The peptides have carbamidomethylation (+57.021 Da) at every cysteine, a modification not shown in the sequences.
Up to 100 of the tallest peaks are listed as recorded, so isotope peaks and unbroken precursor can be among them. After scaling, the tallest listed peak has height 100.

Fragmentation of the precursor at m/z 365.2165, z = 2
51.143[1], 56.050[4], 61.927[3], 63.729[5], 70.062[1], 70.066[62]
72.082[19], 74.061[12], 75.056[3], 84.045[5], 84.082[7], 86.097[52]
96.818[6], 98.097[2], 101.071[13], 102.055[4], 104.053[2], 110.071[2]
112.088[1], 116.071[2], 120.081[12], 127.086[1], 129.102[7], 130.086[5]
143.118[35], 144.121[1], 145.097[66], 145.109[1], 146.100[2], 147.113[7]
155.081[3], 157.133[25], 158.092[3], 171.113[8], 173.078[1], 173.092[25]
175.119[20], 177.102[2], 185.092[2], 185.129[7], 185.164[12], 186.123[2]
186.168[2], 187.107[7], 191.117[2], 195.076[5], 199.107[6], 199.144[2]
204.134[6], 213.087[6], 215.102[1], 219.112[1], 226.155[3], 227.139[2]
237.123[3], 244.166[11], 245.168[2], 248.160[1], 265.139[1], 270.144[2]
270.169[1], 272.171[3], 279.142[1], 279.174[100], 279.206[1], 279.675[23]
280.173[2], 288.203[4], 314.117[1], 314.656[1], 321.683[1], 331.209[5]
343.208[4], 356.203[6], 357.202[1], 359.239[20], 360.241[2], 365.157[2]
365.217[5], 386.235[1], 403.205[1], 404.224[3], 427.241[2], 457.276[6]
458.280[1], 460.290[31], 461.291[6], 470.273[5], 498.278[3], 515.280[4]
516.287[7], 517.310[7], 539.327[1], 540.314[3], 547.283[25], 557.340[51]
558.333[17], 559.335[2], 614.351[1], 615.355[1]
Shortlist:
1. TAPTAIR	0.95
Modified residues: none | Chemical formula: C31H56N10O10 | Explained intensity: 62% | Backbone bonds with an ion: 5 of 6 | Termini: one end was not made by the enzyme | Residues the ladder does not order: T1-A2
Assignments: 279.174 -> y5^2, 145.097 -> a2, 70.066 -> immonium P, 86.097 -> immonium L/I, 557.340 -> y5, 460.290 -> y4, 157.133 -> int AI-CO, 173.092 -> b2, 279.675 -> y5^2 M+1, 175.119 -> y1, 359.239 -> y3, 74.061 -> a1, 171.113 -> int PT-CO, 185.129 -> int AI, 199.107 -> int PT, 461.291 -> y4 M+1, 365.217 -> prec^2, 288.203 -> y2, 540.314 -> y5-NH3, 158.092 -> y1-NH3, 155.081 -> b2-H2O, 360.241 -> y3 M+1, 146.100 -> a2 M+1, 270.144 -> b3, 112.088 -> immonium R-NH3, 270.169 -> y5-H2O^2, 539.327 -> y5-H2O

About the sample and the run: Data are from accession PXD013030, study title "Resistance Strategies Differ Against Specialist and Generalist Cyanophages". Conditions of this sample: organism: Synechococcus; treatment: uninfected. The peptides come from proteins digested with trypsin. MS2 spectra: HCD, acquired on Q Exactive.